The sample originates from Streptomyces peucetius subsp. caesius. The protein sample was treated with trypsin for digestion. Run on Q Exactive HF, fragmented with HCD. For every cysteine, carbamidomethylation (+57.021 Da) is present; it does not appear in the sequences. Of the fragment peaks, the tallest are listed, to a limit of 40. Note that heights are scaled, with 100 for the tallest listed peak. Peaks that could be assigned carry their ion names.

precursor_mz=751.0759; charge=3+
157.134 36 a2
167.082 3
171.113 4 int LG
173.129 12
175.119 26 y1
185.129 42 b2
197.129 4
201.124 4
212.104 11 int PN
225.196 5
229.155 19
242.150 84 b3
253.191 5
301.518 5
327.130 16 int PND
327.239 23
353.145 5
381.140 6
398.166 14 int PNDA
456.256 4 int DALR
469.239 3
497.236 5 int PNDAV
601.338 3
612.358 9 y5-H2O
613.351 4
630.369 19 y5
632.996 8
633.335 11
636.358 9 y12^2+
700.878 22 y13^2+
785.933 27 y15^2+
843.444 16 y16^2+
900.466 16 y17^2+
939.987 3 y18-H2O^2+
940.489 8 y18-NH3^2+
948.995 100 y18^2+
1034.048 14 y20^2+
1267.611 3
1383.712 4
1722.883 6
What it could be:
1. ALGLPNDAVEATGAILDALRDR	fairly confident
Modifications: none
Cleavages seen: 10 of 21
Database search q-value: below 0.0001
Protein match: Diacylglycerol kinase family protein (OGH68_24515, A0ABY6IBD7)
Residues: 102-123
Protein's organism: Streptomyces peucetius